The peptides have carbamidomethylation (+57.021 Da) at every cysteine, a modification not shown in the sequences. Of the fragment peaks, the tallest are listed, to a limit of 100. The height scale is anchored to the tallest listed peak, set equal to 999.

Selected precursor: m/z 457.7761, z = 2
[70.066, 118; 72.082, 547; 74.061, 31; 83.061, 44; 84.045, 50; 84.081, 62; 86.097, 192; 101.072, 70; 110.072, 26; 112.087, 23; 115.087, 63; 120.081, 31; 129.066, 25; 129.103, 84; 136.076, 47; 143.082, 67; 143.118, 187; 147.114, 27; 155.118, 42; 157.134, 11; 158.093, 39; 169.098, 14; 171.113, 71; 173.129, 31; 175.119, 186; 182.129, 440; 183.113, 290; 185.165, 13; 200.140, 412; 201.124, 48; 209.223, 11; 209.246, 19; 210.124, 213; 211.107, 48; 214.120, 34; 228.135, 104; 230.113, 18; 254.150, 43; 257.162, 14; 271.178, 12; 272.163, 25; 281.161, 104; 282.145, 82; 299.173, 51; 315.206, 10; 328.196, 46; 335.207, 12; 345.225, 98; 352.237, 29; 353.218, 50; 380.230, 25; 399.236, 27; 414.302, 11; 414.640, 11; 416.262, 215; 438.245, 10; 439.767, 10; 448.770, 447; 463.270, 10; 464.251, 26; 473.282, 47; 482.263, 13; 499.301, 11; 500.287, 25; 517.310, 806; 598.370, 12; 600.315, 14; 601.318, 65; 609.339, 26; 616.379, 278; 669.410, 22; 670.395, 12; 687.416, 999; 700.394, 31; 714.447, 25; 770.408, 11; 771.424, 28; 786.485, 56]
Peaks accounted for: y1 175.119, y3 345.225, y4 416.262, y5 517.310, y6 616.379, y7 687.416, y8 786.485, b2 228.135, b3 299.173, y1-NH3 158.093, y3-NH3 328.196, y4-NH3 399.236, y5-H2O 499.301, y5-NH3 500.287, y6-H2O 598.370, y7-H2O 669.410, y7-NH3 670.395, y7-H2O²⁺ 335.207, b2-H2O 210.124, b2-NH3 211.107, b3-H2O 281.161, b3-NH3 282.145, b4-H2O 380.230, b5-NH3 482.263, b7-H2O 609.339, a1 101.072, a2 200.140, a3 271.178, parent-H2O²⁺ 448.770, internal AG 129.066, internal VA-CO 143.118, internal VA 171.113, internal VT-CO 173.129, internal VT-H2O 183.113, internal VT 201.124, internal TAG 230.113, internal AVT-H2O 254.150, internal AVT 272.163, immonium V 72.082, immonium T 74.061, immonium Q-NH3 84.045, immonium L/I 86.097, immonium R-NH3 112.087
Ranking: {"QVAVTAGLR": "99%"}
Precursor mass error: +3.4 ppm
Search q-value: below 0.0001
Neutral mass: 913.538 Da
Residues the ladder does not order: G7-L8

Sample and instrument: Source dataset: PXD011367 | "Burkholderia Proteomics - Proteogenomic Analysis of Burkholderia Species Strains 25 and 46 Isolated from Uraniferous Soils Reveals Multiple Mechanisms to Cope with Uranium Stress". The sample was prepared from Burkholderia sp. H5.7(2011). Experimental condition: strain: SRS-46; genome: SAMN08567954; material: cells; treatment: untreated (no uranium); dose: 0 µM uranium; time: 1 day; medium: 4 M medium with 0.04% yeast extract. The digest was prepared with trypsin. Recorded on Q Exactive.